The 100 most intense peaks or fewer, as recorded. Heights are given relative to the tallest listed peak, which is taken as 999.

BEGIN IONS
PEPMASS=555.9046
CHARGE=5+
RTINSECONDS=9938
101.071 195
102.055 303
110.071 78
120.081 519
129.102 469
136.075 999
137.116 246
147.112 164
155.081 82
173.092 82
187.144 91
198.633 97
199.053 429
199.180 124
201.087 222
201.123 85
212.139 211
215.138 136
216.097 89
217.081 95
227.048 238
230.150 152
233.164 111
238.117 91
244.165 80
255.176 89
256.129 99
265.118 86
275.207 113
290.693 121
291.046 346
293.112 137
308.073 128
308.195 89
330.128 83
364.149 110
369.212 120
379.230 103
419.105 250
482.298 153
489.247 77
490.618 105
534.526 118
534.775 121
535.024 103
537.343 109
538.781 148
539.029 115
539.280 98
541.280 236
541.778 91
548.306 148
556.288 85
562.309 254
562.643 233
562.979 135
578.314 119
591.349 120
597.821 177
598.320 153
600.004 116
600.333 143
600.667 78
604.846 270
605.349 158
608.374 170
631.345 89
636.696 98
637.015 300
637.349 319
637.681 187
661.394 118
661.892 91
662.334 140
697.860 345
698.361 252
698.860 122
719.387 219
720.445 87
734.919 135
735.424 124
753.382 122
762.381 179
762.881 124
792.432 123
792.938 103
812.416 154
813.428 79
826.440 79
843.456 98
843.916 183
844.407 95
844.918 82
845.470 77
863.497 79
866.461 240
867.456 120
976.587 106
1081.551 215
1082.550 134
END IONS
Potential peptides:
1. TKPPLAPGTILYEAELSQFSEDIKK (99%)
PTMs: none | Chemical formula: C127H203N29O40 | Mass error: +4.5 ppm | Matched intensity: 47% | Backbone bonds with an ion: 14 of 24 | Organism: Homo sapiens | Observed mass: 2774.487 Da | Order not fixed by the main ion series: T1-K2, P3-L5, P7-T9, A14-E15, S17-Q18, S20-I23
Matched peaks:
imm Q 101.07
imm E 102.06
imm F 120.08
y1-H2O 129.10
imm Y 136.08
y1 147.11
b2-H2O 212.14
b2 230.15
PGT-H2O internal 238.12
PGT internal 256.13
y2 275.21
PPL internal 308.20
EAE internal 330.13
YEA internal 364.15
PGTI internal 369.21
PPLA internal 379.23
PGTIL internal 482.30
y8-NH3^2 489.25
b5 537.34
y9^2 541.28
y9^2 isotope 541.78
b6-NH3 591.35
y10^2 597.82
y10^2 isotope 598.32
b6 608.37
y12^2 697.86
y12^2 isotope 698.36
y12^2 2nd isotope 698.86
y6 719.39
y13-H2O^2 753.38
y13^2 762.38
y13^2 isotope 762.88
y14^2 843.92
b9 863.50
y7 866.46
y7 isotope 867.46
b10 976.59
y9 1081.55
y9 isotope 1082.55

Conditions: Origin (species): Homo sapiens. Sample conditions: material: prostate tissue (FFPE radical prostatectomy); extract: whole cell protein extract, SAX fractionated; method: Super-SILAC spike-in reference, Q Exactive. Digest: trypsin. Fragmentation: HCD.